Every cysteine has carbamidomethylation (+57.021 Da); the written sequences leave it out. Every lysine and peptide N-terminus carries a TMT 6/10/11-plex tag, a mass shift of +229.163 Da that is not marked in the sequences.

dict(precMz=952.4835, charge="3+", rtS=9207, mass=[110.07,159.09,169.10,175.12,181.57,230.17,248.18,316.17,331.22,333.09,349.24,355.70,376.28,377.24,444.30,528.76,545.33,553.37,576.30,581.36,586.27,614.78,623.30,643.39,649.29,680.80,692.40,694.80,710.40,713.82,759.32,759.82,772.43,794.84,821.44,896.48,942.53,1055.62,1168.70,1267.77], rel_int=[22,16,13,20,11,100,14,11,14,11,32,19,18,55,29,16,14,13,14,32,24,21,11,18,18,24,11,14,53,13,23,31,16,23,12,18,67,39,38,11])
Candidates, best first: {"TLHEWCDGCEAVLLGIEQQVLR": "99%"}
Formula: C121[13C]4H200N33[15N]O38S2; Calculated monoisotopic mass: 2854.4309 Da; Error: -0.8 ppm; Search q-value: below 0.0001; Protein's organism: Mus musculus
Peak assignments:
175.12  y1+
643.39  y5+
772.43  y6+
942.53  y8+
1055.62  y9+
1168.70  y10+
1267.77  y11+
331.22  b1+
444.30  b2+
581.36  b3+
710.40  b4+
355.70  b4++
896.48  b5+
528.76  b6++
586.27  b7++
614.78  b8++
694.80  b9++
759.32  b10++
794.84  b11++
692.40  b4-H2O+
553.37  a3+
333.09  internal-CDG
110.07  immonium H
159.09  immonium W
230.17  whole tag
759.82  b10++ M+1

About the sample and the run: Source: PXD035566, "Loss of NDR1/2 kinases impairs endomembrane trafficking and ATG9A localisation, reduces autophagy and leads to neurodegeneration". The sample material stems from Mus musculus. The sample: strain: C57BL/6J background; material: hippocampus; time: postnatal day 20; extract: total proteome (phospho-enrichment flow-through), high-pH reversed-phase fraction; tmt mix: 5 control and 5 Ndr1/2 double knockout hippocampi; fraction: high-pH fraction 4. Protein digestion was performed with trypsin. Instrument: Orbitrap Eclipse (fragmentation by HCD).